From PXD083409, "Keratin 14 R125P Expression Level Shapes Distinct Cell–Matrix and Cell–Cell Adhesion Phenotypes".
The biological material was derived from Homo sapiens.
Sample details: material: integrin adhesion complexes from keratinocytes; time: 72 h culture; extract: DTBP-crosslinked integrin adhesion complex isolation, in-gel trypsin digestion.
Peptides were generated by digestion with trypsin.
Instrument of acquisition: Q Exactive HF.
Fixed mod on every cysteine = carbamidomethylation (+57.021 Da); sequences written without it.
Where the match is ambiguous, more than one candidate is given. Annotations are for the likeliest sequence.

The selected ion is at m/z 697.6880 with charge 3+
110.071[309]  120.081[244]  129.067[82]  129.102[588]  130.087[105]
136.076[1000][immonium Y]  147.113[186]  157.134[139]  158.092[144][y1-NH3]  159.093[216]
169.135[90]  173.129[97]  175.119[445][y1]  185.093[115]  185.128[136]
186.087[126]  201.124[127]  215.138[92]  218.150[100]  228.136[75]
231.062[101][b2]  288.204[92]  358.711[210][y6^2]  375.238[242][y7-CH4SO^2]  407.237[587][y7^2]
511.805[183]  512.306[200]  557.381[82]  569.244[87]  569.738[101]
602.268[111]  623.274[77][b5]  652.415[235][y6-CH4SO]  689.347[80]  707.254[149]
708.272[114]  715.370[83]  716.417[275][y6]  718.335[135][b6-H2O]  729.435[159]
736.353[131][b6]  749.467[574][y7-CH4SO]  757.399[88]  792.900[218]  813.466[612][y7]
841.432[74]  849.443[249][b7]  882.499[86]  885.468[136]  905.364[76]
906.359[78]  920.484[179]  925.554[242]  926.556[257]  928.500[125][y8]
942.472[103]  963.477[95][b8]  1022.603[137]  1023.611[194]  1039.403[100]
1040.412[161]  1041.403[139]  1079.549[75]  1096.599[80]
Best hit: DDYKTLINAEDPPM[+15.9949]VVVR
Assignment confidence: very strong
Modifications: oxidation on M14; Elemental formula: C91H147N23O31S; Error: +3.2 ppm; Explained intensity: 44%; Cleavages seen: 9 of 17; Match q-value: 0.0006